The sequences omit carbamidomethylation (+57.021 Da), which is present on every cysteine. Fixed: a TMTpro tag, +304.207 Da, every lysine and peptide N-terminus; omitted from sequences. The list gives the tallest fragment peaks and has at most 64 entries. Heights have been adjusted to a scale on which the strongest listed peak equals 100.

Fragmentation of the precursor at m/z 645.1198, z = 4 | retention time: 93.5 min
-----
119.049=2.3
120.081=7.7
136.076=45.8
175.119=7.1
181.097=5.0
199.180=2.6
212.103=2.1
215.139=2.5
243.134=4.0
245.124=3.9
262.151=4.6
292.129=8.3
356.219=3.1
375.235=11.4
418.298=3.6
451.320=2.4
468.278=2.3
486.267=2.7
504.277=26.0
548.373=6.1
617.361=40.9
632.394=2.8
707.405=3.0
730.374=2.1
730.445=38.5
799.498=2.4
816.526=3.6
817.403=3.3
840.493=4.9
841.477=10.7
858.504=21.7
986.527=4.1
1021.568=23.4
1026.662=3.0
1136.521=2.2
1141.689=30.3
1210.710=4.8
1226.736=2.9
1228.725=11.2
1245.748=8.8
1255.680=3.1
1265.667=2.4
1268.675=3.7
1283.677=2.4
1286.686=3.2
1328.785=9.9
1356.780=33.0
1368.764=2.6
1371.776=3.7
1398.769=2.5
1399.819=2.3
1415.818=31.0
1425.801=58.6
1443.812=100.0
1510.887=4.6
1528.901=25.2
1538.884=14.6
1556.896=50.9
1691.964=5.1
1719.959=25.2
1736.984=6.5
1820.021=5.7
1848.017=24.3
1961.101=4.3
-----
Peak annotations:
| m/z | ion |
|---|---|
| 175.119 | y1 +R |
| 262.151 | y2 +S |
| 375.235 | y3 +I |
| 504.277 | y4 +E |
| 617.361 | y5 +I |
| 730.445 | y6 +L |
| 858.504 | y7 +Q |
| 1021.568 | y8 +Y |
| 418.298 | b1 +L |
| 816.526 | b4 +LER |
| 1026.662 | b6 +PL |
| 1141.689 | b7 +D |
| 1228.725 | b8 +S |
| 1356.780 | b9 +Q |
| 1443.812 | b10 +S |
| 1556.896 | b11 +I |
| 1719.959 | b12 +Y |
| 1848.017 | b13 +Q |
| 1961.101 | b14 +L |
| 245.124 | y2-NH3 |
| 486.267 | y4-H2O |
| 840.493 | y7-H2O |
| 841.477 | y7-NH3 |
| 799.498 | b4-NH3 |
| 1210.710 | b8-H2O |
| 1425.801 | b10-H2O |
| 1538.884 | b11-H2O |
| 1328.785 | a9 |
| 1415.818 | a10 |
| 1528.901 | a11 |
| 1691.964 | a12 |
| 1820.021 | a13 |
| 215.139 | int. LE-CO |
| 243.134 | int. LE |
| 292.129 | int. YQ |
| 356.219 | int. LIE |
| 136.076 | Imm-Y |
Suggested sequence: LLERPLDSQSIYQLIEISR
Reliability: high, 99%
Modified residues: only the fixed ones; Formula: C109[13C]7H194N28[15N]2O35; Theoretical neutral mass: 2576.4498 Da; Precursor error: +0.1 ppm; Bond coverage: 15 of 18; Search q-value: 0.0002; Species: Rattus norvegicus

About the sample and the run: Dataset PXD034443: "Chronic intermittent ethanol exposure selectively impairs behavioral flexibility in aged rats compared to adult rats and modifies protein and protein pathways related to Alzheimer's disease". Sample source (organism): Rattus norvegicus. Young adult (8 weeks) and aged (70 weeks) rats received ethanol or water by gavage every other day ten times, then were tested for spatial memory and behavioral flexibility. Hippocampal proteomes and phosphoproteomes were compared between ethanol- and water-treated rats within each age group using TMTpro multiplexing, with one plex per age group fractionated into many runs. Recorded for this sample: material: hippocampus; time: aged (70 weeks old at start); tmt mix: ethanol gavage and water gavage rats; fraction: 10. Proteins were subjected to digestion with trypsin. Spectra were acquired on Q Exactive HF.